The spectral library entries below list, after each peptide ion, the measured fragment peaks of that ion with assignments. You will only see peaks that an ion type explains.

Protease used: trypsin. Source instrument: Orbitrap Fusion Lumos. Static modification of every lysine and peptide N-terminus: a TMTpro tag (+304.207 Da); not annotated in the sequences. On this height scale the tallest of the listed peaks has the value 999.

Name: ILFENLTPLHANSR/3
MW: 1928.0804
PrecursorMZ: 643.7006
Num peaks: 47
110.071 71 imm. H
120.081 142 imm. F
175.118 26 y1
200.139 24 int(NL-CO)
209.103 23 int(HA)
226.082 42 int(EN-H2O)
228.134 21 int(NL)
244.093 35 int(EN)
277.118 62 int(FE)
292.648 156 y5++
305.214 31 intact tag
348.202 44 int(PLH)
349.187 33 y6++
359.167 26 y3-NH3
376.193 41 y3
390.303 63 a1
391.161 56 int(FEN)
397.716 151 y7++
418.299 293 b1
419.239 22 int(PLHA)
447.230 198 y4
531.383 542 b2
567.262 44 y5-NH3
584.289 273 y5
620.313 19 int(PLHANS)
650.457 30 a3
678.450 371 b3
697.373 110 y6
776.416 21 y7-H2O
777.399 80 y7-NH3
779.498 31 a4
794.425 999 y7
807.493 368 b4
877.461 12 y8-H2O
878.450 13 y8-NH3
893.541 61 a5
895.472 177 y8
904.514 13 b5-NH3
921.536 447 b5
1006.623 16 a6
1008.552 39 y9
1034.616 52 b6
1117.652 15 b7-H2O
1122.602 33 y10
1135.665 20 b7
1398.713 13 y12
1399.720 13 y12 isotope
Match confidence: confident, 99%

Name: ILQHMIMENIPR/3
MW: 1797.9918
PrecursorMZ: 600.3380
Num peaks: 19
110.071 588 imm. H
175.118 203 y1
255.146 126 y2-NH3
272.171 126 y2
305.214 116 intact tag
375.133 79 int(MEN)
390.303 117 a1
398.753 475 b4++
418.298 471 b1
464.273 139 b5++
499.299 151 y4
520.816 79 b6++
531.382 502 b2
628.339 149 y5
631.447 109 a3
659.441 999 b3
759.380 474 y6
872.464 590 y7
1003.504 498 y8
Match confidence: confident, 99%

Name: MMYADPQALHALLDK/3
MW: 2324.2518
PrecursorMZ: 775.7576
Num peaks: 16
110.071 300 imm. H
305.214 174 intact tag
436.257 113 b1
451.320 671 y1
500.811 118 y6++
566.346 184 y2
567.295 110 b2
679.432 190 y3
731.861 167 b10++
792.509 276 y4
801.396 118 b4
863.552 293 y5
916.421 999 b5
1000.612 166 y6
1212.571 119 b8
1325.659 157 b9
Match confidence: confident, 99%